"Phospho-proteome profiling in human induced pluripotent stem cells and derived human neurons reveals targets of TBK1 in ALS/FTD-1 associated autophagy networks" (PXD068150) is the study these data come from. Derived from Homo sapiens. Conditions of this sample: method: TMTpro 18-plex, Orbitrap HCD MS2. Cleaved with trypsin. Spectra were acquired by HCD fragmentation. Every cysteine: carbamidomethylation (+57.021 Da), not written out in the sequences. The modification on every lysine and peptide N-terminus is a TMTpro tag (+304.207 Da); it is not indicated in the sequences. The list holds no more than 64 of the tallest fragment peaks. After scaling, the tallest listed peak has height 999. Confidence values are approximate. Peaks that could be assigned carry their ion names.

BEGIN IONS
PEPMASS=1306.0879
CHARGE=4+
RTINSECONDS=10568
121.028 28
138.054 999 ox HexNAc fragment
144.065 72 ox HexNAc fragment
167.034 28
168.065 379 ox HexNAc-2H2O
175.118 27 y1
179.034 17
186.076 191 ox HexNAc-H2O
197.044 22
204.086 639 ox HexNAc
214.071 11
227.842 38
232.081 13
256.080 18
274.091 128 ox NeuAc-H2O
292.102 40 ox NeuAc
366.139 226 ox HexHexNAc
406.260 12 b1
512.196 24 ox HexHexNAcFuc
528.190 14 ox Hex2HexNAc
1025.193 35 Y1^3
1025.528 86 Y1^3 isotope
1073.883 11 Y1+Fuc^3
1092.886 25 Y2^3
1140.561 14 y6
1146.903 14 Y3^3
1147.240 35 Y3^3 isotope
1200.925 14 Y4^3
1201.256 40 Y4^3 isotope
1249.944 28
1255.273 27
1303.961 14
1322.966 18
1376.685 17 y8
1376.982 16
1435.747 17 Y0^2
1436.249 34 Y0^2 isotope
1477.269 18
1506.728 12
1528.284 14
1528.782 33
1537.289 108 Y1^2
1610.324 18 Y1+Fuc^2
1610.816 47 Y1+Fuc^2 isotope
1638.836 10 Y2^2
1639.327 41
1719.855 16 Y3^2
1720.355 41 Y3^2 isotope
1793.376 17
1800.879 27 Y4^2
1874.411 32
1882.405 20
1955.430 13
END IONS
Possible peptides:
1. TN(HexNAc4Hex5Fuc1NeuAc2)STFVQALVEHVKEECDR: strong
Modifications: an N-glycan of composition HexNAc4Hex5Fuc1NeuAc2 on N2
Elemental formula: C201[13C]14H348N36[15N]4O105S
Precursor mass error: +0.6 ppm
Intensity explained: 88%
Bond coverage: 4 of 18
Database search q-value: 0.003
From protein: Prosaposin (PSAP, P07602)
Residues whose order the peaks leave open: N2-E11, H12-V13, K14-D18